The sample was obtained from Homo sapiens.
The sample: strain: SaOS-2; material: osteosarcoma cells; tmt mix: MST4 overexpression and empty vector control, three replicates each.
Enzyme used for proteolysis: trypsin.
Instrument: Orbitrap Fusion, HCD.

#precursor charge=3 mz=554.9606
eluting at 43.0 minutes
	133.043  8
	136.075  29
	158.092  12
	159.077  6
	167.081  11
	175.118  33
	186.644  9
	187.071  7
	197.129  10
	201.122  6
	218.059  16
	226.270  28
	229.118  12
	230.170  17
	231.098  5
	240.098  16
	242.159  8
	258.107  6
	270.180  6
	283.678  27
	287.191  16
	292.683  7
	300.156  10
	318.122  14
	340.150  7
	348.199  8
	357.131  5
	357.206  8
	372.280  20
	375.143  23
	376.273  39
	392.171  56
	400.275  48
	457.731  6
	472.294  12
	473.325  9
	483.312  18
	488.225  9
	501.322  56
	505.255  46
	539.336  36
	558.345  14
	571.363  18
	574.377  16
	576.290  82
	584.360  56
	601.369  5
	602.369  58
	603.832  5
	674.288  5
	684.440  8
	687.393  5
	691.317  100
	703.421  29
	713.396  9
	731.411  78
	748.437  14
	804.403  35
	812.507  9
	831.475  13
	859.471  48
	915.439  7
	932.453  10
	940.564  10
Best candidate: [TMT6plex]-GITTEQLDALGC[Carbamidomethyl]R, probability 99%
Elemental formula: C66[13C]4H120N19[15N]O24S; Monoisotopic mass: 1661.8610 Da; Explained intensity: 75%; Protein's organism: Homo sapiens; Precursor neutral mass: 1661.860 Da; Residues whose order the peaks leave open: G11-C12
Peak identities: 133.043 is imm. C(cam), 158.092 is y1-NH3, 159.077 is int(DA-CO), 175.118 is y1, 187.071 is int(DA), 201.122 is int(LD-CO), 218.059 is int(GC[Carbamidomethyl]), 229.118 is int(LD), 230.170 is intact tag, 231.098 is int(TE), 240.098 is int(EQ-H2O), 258.107 is int(EQ), 287.191 is b1, 300.156 is int(LDA), 318.122 is y2-NH3, 372.280 is a2, 375.143 is y3-NH3, 392.171 is y3, 400.275 is b2, 457.731 is y8-H2O++, 473.325 is a3, 483.312 is b3-H2O, 488.225 is y4-NH3, 501.322 is b3, 505.255 is y4, 574.377 is a4, 576.290 is y5, 584.360 is b4-H2O, 602.369 is b4, 674.288 is y6-NH3, 691.317 is y6, 703.421 is a5, 713.396 is b5-H2O, 731.411 is b5, 804.403 is y7, 831.475 is a6, 859.471 is b6, 915.439 is y8-NH3, 932.453 is y8